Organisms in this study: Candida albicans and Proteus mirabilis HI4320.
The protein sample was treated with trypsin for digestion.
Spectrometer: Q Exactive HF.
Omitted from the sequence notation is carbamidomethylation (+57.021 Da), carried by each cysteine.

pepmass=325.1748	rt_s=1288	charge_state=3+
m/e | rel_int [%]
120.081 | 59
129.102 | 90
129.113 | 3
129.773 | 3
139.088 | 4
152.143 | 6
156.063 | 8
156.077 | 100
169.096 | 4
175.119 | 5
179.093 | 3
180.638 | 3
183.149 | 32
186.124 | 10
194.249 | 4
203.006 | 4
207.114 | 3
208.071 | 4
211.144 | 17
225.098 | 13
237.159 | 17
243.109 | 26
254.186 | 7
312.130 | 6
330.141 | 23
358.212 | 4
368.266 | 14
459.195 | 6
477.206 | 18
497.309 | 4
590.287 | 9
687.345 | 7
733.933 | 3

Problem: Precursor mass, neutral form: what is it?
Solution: 972.503 Da; that is (m/z − 1.00728) times 3.

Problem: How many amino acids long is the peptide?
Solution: 9 amino acid residues.

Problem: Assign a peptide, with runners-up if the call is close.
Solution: TGKPLFSSH
Reliability: high

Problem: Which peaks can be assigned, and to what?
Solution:
y1 156.077
imm(F) 120.081
internal-PL-CO 183.149
y2 243.109
y3 330.141
y4 477.206
internal-PL 211.144
y2-H2O 225.098
internal-GK 186.124
y5 590.287
y6 687.345
y3-H2O 312.130
y4-H2O 459.195
internal-PLF 358.212
b5 497.309

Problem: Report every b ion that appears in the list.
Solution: b5.

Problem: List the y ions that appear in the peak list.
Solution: y1, y2, y3, y4, y5 and y6.

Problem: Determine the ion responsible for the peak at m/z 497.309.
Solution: The ion b5 accounts for m/z 497.309: the first 5 residues (TGKPL), charge 1+.